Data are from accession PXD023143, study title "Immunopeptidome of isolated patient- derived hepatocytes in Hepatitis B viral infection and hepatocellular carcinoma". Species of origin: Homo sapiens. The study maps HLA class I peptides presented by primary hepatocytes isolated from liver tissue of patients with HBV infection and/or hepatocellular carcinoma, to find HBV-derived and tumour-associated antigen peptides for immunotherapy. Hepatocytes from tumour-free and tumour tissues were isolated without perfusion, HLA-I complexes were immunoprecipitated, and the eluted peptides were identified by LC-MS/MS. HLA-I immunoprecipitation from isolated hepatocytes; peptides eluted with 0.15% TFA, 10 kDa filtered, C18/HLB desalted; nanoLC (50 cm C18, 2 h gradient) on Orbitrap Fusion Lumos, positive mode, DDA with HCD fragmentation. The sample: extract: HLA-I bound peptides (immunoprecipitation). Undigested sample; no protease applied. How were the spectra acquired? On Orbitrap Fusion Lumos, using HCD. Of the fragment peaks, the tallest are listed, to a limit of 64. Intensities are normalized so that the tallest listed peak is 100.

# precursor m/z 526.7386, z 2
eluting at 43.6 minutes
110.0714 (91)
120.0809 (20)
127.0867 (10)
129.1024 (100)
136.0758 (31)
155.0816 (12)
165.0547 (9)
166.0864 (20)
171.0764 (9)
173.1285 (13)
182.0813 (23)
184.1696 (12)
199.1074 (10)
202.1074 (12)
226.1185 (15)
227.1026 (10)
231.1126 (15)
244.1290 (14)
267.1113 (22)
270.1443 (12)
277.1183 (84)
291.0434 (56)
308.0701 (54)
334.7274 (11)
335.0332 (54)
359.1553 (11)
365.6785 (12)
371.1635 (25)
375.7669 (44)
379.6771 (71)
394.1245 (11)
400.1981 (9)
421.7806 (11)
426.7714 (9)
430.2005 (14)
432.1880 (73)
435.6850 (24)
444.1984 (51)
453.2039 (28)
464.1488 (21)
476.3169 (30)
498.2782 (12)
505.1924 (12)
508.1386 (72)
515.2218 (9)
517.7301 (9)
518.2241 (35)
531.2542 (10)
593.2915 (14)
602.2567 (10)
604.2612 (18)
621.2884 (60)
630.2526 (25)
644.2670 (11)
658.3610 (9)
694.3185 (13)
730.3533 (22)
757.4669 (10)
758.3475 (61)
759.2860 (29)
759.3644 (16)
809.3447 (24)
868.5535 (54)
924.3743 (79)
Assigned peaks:
166.0864 → y1+ +F
432.1880 → y3+ +HE
531.2542 → y4+ +V
694.3185 → y5+ +Y
809.3447 → y6+ +D
924.3743 → y7+ +D
244.1290 → b2+ +KD
359.1553 → b3+ +D
621.2884 → b5+ +YV
758.3475 → b6+ +H
379.6771 → b6++
444.1984 → b7++ +E
277.1183 → y2-H2O+
226.1185 → b2-H2O+
227.1026 → b2-NH3+
505.1924 → b4-NH3+
604.2612 → b5-NH3+
371.1635 → b6-NH3++
435.6850 → b7-NH3++
593.2915 → a5+
730.3533 → a6+
517.7301 → parent-H2O++
518.2241 → parent-NH3++
267.1113 → int. HE
394.1245 → int. DDY
400.1981 → int. YVH
515.2218 → int. DYVH
110.0714 → Imm-H
120.0809 → Imm-F
136.0758 → Imm-Y
Interpretation: KDDYVHEF
Certainty: 99%
Modifications: none
Formula: C48H65N11O16
Precursor error: +1.5 ppm
Explained intensity: 53%
Bonds covered: 7 of 7
Source protein: NEDD8-activating enzyme E1 regulatory subunit (NAE1, Q13564)
Location: 475-482
Residues the ladder does not order: none